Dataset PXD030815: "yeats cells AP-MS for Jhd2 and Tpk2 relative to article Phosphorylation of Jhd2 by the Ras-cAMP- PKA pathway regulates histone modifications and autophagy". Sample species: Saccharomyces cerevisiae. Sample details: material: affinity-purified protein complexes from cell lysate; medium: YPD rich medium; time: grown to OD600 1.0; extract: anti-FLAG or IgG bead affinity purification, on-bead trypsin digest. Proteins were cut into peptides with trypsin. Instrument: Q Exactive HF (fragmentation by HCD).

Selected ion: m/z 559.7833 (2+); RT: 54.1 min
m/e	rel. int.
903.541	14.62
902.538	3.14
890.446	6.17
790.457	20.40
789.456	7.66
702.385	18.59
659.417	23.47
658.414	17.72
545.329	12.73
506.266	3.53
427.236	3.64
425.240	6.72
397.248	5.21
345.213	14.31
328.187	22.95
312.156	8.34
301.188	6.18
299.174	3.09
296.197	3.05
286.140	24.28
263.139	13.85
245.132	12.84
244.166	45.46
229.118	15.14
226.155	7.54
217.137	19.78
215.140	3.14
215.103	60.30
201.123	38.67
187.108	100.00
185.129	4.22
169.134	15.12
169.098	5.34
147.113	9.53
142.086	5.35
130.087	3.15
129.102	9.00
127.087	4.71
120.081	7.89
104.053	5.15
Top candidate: DLGMPVDLMK
Estimated confidence: confident
Lower-ranked matches: none in contention
Bonds covered: 5 of 9
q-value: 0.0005
From protein: RNA polymerase II-associated protein 1 (PAF1, P38351)
Location: 61-70
Taxon: Saccharomyces cerevisiae
Measured neutral mass: 1117.552 Da
Residues whose order the peaks leave open: D1-L2, P5-V6, D7-M9
Peaks accounted for: a2 (201.123) | b3 (286.140) | int(VDL) (328.187) | y6 (702.385) | b2 (229.118) | y1 (147.113) | y1-H2O (129.102) | int(PVD) (312.156) | int(PVDL) (425.240) | y8 (890.446) | Imm-M (104.053) | y4 (506.266) | y1-NH3 (130.087)